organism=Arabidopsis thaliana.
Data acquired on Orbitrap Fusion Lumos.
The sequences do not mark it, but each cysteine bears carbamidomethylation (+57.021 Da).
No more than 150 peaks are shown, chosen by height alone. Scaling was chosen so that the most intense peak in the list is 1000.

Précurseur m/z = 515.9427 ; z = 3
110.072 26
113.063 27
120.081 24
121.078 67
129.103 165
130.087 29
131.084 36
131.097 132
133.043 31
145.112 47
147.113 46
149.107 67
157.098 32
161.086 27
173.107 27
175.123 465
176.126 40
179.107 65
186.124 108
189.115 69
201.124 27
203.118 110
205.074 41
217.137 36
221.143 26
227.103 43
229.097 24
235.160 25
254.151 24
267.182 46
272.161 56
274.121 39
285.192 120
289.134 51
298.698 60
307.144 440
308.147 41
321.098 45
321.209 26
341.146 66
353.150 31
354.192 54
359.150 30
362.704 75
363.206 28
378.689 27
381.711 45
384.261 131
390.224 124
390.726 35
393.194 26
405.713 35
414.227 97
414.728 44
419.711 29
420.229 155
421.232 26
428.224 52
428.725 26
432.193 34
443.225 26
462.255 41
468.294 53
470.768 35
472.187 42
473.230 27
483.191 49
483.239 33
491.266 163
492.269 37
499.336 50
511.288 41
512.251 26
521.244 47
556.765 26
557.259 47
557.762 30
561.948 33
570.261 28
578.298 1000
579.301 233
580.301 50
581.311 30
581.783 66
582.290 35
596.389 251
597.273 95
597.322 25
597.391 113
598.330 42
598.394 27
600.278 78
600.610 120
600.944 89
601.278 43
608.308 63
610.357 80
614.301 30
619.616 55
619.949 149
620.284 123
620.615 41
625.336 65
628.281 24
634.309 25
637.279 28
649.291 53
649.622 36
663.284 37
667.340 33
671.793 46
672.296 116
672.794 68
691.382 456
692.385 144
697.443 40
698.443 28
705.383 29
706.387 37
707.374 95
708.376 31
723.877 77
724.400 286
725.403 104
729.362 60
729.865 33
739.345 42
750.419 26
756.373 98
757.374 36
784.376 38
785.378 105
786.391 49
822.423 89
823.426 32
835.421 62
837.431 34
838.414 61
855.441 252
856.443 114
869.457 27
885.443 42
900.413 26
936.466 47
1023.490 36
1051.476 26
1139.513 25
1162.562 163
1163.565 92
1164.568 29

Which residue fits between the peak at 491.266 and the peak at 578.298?
The residue matching the gap of 87.032 is serine (S), residue mass 87.032.

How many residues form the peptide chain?
14 residues long.

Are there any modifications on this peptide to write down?
No, none.

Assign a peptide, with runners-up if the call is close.
  VGKVPENMLSAICK | 99%

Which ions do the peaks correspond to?
129.10 a2
130.09 y1-NH3
133.04 imm(C(cam))
147.11 y1
157.10 b2
186.12 internal GK
201.12 internal LS
227.10 internal PE
254.15 internal LSA-H2O
267.18 b3-H2O
272.16 internal LSA
274.12 internal IC
285.19 b3
289.13 y2-H2O
307.14 y2
308.15 y2 iso1
341.15 internal PEN
354.19 b7-NH3 2+
362.70 b7 2+
363.21 b7 2+ iso1
384.26 b4
419.71 b8-NH3 2+
420.23 y3
421.23 y3 iso1
428.22 b8 2+
428.73 b8 2+ iso1
432.19 internal SAIC
472.19 internal PENM
491.27 y4
492.27 y4 iso1
578.30 y5
579.30 y5 iso1
580.30 y5 iso2
581.31 y5 iso3
581.78 y10 2+
582.29 y10 2+ iso1
610.36 b6
672.30 internal PENMLS
691.38 y6
692.39 y6 iso1
706.39 b7-H2O
707.37 b7-NH3
708.38 b7-NH3 iso1
723.88 y13 2+
724.40 b7
725.40 b7 iso1
822.42 y7
823.43 y7 iso1
837.43 b8-H2O
838.41 b8-NH3
855.44 b8
856.44 b8 iso1
936.47 y8
1162.56 y10
1163.57 y10 iso1
1164.57 y10 iso2

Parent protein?
Mitogen-activated protein kinase kinase 1 (MKK1, Q94A06), residues 158 to 171.

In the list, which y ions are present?
y1, y2, y3, y4, y5, y6, y7, y8, y10 and y13.

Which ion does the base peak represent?
m/z 578.298 is due to y5, that is, the last 5 residues (SAICK), charge 1+.

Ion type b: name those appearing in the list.
b2, b3, b4, b6, b7 and b8.